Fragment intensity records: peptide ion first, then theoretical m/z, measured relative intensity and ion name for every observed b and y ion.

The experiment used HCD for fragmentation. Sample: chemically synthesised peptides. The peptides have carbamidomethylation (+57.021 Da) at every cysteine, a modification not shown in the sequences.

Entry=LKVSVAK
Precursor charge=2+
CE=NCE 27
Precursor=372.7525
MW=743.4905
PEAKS
147.113 203 y1
242.186 83 b2
252.163 14 y5++
503.319 999 y5
598.392 59 b6
$$$$

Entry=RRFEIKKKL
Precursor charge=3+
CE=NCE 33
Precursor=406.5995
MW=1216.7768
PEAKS
132.102 191 y1
157.108 54 b2++
260.197 150 y2
295.164 225 b4++
313.210 15 b2
315.239 12 y5++
351.706 47 b5++
388.292 32 y3
415.753 462 b6++
460.278 29 b3
479.801 999 b7++
516.387 20 y4
543.848 292 b8++
589.320 50 b4
702.405 98 b5
830.500 96 b6
958.594 22 b7
$$$$

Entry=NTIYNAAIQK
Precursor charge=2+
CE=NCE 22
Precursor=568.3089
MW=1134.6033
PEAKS
147.113 56 y1
216.098 490 b2
275.171 82 y2
329.182 243 b3
388.255 53 y3
404.222 21 y7++
459.293 68 y4
460.764 73 y8++
492.245 40 b4
511.287 55 y9++
530.330 74 y5
606.288 10 b5
644.373 229 y6
677.325 18 b6
748.362 14 b7
807.436 999 y7
861.446 14 b8
920.520 502 y8
989.505 10 b9
1021.568 12 y9
$$$$